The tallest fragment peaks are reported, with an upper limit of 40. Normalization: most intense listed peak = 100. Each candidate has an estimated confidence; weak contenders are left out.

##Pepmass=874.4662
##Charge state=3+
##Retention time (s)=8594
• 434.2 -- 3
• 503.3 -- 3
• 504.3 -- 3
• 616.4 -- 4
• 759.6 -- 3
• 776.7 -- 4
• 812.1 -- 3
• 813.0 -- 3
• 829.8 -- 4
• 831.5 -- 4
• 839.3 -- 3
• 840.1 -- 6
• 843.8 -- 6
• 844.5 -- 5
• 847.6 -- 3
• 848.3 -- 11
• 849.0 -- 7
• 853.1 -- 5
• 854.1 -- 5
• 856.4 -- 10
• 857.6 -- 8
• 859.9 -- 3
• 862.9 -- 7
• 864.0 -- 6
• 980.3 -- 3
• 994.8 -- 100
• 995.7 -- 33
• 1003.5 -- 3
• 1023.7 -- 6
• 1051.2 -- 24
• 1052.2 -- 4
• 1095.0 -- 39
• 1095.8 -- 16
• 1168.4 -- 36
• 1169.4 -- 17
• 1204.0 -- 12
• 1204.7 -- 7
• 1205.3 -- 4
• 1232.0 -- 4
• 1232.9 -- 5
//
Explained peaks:
840.1 → y14++
994.8 → y17++
1051.2 → y18++
1095.0 → y19++
1168.4 → y20++
1204.0 → y21++
434.2 → b4
503.3 → b5-H2O
616.4 → b6-H2O
Proposed sequence: [Carbamidomethyl]-TGAFSIPVIQIVYETLKDQQEGK
Probability: 0.35
Not ruled out: none of these (prob. 0.65)
Precursor neutral mass: 2620.377 Da

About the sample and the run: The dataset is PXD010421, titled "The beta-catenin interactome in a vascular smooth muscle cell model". The sample is from Rattus norvegicus. Recorded for this sample: strain: A10 (ATCC CRL-1476); material: aortic vascular smooth muscle cells; medium: high glucose DMEM with 10% fetal bovine serum; treatment: anti-beta-catenin antibody pull-down; extract: immunoprecipitate eluate. The digest was prepared with trypsin. Mass spectrometer: LTQ Orbitrap Elite. Fragmentation method: CID. Fragments were measured at unit resolution, so match them within 0.5 m/z.